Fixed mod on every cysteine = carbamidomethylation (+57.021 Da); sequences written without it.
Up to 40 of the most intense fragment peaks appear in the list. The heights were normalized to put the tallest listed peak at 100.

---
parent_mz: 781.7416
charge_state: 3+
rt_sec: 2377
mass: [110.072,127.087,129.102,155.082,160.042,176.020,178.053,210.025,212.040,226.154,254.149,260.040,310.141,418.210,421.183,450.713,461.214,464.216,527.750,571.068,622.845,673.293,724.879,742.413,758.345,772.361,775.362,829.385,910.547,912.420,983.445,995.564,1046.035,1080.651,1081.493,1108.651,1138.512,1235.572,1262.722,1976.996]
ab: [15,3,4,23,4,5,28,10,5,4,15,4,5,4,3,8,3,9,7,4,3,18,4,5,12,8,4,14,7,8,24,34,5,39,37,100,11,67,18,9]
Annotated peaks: 110.072 (immonium H) | 127.087 (a2) | 155.082 (b2) | 226.154 (a3) | 254.149 (b3) | 310.141 (int. PPD) | 421.183 (int. PDHA) | 461.214 (y4) | 464.216 (int. PGPPD) | 673.293 (y6) | 772.361 (y7) | 995.564 (b10) | 1080.651 (a11) | 1081.493 (y10) | 1108.651 (b11) | 1138.512 (y11) | 1235.572 (y12) | 1262.722 (b13) | 1976.996 (y19)
Sequence: PGVLSSRQLGLPGPPDVPDHAAY, high, 99%
Modifications: none
Calculated mass: 2342.2019 Da
Bond coverage: 10 of 22
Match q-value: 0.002
Protein match: Inter-alpha-trypsin inhibitor heavy chain H4 (ITIH4, Q14624)
Order taken from the database: P1-G2, S5-G10, P14-D16, P18-D19, H20-Y23

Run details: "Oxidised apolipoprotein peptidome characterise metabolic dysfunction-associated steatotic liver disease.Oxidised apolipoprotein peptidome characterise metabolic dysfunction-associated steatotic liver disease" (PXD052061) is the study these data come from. The biological material was derived from Homo sapiens. Serum from patients with biopsy-confirmed metabolic dysfunction-associated steatotic liver disease (MASLD) and matched healthy controls was profiled by untargeted low molecular weight proteomics and peptidomics. The goal was to find circulating peptides, especially oxidised apolipoprotein fragments, that distinguish MASLD from controls and relate to disease stage and metabolic features. Sample details: material: serum. No enzymatic digestion preceded the measurement of these peptides. Spectra were acquired on Q Exactive.